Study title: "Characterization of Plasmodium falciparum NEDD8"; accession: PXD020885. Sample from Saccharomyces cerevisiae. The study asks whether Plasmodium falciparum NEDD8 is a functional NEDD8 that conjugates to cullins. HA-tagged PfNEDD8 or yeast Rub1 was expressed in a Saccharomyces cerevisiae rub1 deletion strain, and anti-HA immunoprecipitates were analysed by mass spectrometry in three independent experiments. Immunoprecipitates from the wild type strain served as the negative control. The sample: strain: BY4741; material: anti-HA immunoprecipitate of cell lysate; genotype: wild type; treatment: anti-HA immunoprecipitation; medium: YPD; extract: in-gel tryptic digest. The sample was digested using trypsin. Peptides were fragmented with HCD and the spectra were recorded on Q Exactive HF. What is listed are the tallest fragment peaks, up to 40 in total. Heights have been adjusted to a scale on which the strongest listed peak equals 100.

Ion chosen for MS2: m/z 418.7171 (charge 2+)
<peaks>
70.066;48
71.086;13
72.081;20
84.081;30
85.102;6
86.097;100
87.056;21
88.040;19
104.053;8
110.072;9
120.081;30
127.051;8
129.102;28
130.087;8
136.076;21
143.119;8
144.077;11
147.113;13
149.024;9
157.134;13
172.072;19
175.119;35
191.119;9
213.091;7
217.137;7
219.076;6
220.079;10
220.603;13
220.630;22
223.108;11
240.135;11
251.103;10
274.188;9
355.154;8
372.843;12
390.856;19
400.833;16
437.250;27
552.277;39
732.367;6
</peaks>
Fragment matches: {"86.10": "imm L/I", "552.28": "y4", "175.12": "y1", "437.25": "y3", "136.08": "imm Y", "87.06": "a1", "72.08": "imm V", "88.04": "imm D", "172.07": "b2", "144.08": "a2", "274.19": "y2"}
Proposed peptide: NGLDYVR
Probability: 0.99
Elemental formula: C36H57N11O12 | Precursor error: +1.0 ppm | Bond coverage: 5 of 6 | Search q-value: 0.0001 | Taxon: Saccharomyces cerevisiae